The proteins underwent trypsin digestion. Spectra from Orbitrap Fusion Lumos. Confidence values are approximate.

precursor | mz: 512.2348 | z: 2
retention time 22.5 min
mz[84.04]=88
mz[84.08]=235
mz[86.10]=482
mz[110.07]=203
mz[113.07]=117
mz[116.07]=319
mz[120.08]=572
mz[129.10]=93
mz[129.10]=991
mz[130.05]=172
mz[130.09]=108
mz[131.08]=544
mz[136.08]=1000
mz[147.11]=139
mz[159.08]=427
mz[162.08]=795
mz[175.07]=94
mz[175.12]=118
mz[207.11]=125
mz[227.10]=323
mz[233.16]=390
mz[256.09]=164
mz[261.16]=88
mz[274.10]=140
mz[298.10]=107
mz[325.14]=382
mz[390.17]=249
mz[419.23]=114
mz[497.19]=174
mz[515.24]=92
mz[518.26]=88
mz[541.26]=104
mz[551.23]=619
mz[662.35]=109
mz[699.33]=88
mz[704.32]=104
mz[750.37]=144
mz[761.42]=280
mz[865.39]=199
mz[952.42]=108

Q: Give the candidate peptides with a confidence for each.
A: ASDAKPEYE(+14.02), probability 90%

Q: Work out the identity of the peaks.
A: 84.04 (Imm-E-H2O) | 84.08 (Imm-K-NH3) | 131.08 (a2) | 136.08 (Imm-Y) | 159.08 (b2) | 162.08 (y1) | 227.10 (PE internal) | 256.09 (b3-H2O) | 274.10 (b3) | 325.14 (y2) | 390.17 (PEY internal) | 551.23 (y4) | 699.33 (b7) | 750.37 (y6) | 865.39 (y7) | 952.42 (y8)

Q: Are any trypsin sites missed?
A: The peptide contains none.